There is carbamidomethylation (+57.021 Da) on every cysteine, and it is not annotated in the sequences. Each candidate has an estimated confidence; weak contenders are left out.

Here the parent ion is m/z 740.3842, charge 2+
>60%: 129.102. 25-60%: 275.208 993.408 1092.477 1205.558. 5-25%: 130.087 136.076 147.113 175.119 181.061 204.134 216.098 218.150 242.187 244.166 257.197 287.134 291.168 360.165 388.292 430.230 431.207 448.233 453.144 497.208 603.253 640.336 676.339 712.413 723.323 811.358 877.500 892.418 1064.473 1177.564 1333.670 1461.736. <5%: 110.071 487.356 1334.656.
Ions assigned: 147.113 y1 +K; 275.208 y2 +K; 388.292 y3 +I; 487.356 y4 +V; 603.253 b5; 993.408 b9; 497.208 b9²⁺; 1092.477 b10 +V; 1205.558 b11 +I; 129.102 y1-H2O; 130.087 y1-NH3; 257.197 y2-H2O; 1177.564 a11
ID: AMREDGGFEVIKK
P(correct): 90%
Formula: C64H106N18O20S
Theoretical neutral mass: 1478.7551 Da
Precursor error: -0.9 ppm
Matched intensity: 57%
Cleavages seen: 5 of 12
Source protein: Glutamine synthetase (LOC100842712, I1J2T4)
Precursor neutral mass: 1478.754 Da
Order not shown by the fragments: A1-D5, G6-E9

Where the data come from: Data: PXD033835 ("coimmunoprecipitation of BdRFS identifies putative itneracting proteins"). Species of origin: Brachypodium distachyon. Sample details: material: leaf; health: healthy; extract: co-immunoprecipitation eluate, in-gel trypsin digest. Digestion protease: trypsin. Instrument = Q Exactive HF. Fragments with a clear isotope pattern were recalculated as singly charged ions.